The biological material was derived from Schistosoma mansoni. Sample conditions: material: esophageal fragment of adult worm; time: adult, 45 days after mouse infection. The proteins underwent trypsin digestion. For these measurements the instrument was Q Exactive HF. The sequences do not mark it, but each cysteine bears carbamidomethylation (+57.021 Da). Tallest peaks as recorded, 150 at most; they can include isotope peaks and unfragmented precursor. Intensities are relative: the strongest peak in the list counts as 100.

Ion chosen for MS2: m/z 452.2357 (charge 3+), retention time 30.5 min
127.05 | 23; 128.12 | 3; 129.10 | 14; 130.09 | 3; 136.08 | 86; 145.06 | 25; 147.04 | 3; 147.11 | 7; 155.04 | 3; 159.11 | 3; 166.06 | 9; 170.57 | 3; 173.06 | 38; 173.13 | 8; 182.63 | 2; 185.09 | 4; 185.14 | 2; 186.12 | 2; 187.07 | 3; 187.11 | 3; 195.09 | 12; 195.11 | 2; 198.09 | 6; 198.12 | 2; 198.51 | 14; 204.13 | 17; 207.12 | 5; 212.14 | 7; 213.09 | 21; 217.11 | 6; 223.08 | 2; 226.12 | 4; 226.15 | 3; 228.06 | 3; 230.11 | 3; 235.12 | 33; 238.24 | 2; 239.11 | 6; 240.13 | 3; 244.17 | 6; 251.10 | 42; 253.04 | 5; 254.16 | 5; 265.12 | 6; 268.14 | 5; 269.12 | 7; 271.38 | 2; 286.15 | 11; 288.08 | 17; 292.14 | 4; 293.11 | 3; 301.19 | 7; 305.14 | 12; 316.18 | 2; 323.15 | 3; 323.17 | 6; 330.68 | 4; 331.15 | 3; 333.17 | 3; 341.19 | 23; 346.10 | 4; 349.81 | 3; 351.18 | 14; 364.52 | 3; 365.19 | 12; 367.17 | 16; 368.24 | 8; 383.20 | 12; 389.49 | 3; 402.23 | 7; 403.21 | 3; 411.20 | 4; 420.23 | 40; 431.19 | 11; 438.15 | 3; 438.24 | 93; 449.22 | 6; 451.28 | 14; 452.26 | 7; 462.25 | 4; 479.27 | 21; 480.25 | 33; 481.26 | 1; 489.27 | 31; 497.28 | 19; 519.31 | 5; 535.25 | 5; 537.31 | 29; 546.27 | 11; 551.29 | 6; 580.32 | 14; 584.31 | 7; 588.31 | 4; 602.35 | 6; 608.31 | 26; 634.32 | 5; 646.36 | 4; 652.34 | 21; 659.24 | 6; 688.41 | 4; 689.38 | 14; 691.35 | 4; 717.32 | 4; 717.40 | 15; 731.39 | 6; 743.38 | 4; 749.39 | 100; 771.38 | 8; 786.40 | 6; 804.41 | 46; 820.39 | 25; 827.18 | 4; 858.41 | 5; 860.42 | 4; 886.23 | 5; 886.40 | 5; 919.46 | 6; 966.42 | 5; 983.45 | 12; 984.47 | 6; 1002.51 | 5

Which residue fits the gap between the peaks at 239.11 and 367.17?
They sit 128.06 apart, and that matches glutamine (Q) (residue mass 128.06).

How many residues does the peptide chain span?
13 residues in total.

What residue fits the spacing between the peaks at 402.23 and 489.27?
The difference is 87.04, which corresponds to serine (S), residue mass 87.03.

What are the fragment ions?
147.11,y1
244.17,y2
301.19,y3
402.23,y4
489.27,y5
602.35,y6
689.38,y7
804.41,y8
239.11,b2
367.17,b3
480.25,b4
551.29,b5
129.10,y1-H2O
130.09,y1-NH3
226.15,y2-H2O
786.40,y8-H2O
462.25,b4-H2O
452.26,a4

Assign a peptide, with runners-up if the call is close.
HTQLADSLSTGPK
How sure: 0.99